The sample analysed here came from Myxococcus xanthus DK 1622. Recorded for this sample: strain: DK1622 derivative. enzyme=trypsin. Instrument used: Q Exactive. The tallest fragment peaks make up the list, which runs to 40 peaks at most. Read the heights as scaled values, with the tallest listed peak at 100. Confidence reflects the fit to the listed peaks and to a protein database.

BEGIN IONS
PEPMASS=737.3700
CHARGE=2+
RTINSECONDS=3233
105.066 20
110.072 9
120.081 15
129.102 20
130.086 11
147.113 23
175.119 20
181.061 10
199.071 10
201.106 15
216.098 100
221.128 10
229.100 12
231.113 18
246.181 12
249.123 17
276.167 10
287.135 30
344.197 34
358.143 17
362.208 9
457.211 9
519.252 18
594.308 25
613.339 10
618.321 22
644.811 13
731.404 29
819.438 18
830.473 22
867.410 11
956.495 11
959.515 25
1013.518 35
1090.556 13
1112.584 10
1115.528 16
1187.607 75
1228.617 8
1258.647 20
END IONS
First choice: SQAPMEVLVQTDR
Certainty: confident
Other possibilities: none
Modifications: none | Precursor error: -2.6 ppm | Intensity explained: 57% | Bond coverage: 9 of 12 | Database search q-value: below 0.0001 | Species: Myxococcus xanthus | Precursor neutral mass: 1472.725 Da
Matched peaks: 175.119: y1, 519.252: y4, 618.321: y5, 731.404: y6, 830.473: y7, 959.515: y8, 1090.556: y9, 1187.607: y10, 594.308: y10^2+, 1258.647: y11, 216.098: b2, 287.135: b3, 199.071: b2-NH3, 201.106: int PM-CO, 229.100: int PM, 358.143: int PME, 457.211: int PMEV